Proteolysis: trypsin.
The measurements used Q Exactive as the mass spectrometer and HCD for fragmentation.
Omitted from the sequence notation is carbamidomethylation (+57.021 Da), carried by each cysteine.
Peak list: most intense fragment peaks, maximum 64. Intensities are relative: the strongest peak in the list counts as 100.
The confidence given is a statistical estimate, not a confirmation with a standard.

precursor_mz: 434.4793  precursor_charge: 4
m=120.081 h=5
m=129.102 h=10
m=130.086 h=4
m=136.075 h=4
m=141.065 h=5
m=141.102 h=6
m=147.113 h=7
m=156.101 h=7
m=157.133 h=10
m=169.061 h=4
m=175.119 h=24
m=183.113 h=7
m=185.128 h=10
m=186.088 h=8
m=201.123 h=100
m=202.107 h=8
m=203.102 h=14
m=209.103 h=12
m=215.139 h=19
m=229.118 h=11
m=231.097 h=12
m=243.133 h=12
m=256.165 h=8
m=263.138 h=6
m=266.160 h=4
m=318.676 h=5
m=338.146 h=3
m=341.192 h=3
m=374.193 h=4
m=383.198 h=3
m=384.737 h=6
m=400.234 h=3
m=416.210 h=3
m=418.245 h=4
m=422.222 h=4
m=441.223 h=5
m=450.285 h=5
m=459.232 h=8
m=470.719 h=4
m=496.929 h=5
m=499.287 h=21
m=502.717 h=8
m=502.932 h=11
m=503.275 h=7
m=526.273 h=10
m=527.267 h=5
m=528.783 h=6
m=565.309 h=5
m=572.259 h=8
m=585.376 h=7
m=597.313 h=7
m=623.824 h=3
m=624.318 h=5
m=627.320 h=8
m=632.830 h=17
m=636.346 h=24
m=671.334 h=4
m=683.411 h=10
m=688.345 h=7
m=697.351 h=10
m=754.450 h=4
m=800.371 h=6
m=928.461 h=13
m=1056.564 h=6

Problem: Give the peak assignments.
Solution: 147.113 = y1+ +K; 341.192 = y3+ +GH; 526.273 = y5+ +GQ; 627.320 = y6+ +T; 928.461 = y9+ +GPF; 1056.564 = y10+ +K; 528.783 = y10++; 597.313 = y11++ +H; 632.830 = y12++ +A; 422.222 = y12+++; 697.351 = y13++ +E; 502.932 = y14+++ +L; 229.118 = b2+ +DI; 129.102 = y1-H2O+; 130.086 = y1-NH3+; 266.160 = y2-H2O+; 623.824 = y12-H2O++; 624.318 = y12-NH3++; 688.345 = y13-H2O++; 201.123 = a2+; 338.146 = internal EAH; 120.081 = imm F

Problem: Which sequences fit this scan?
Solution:
  DILEAHKGPFTGQGHK, 0.99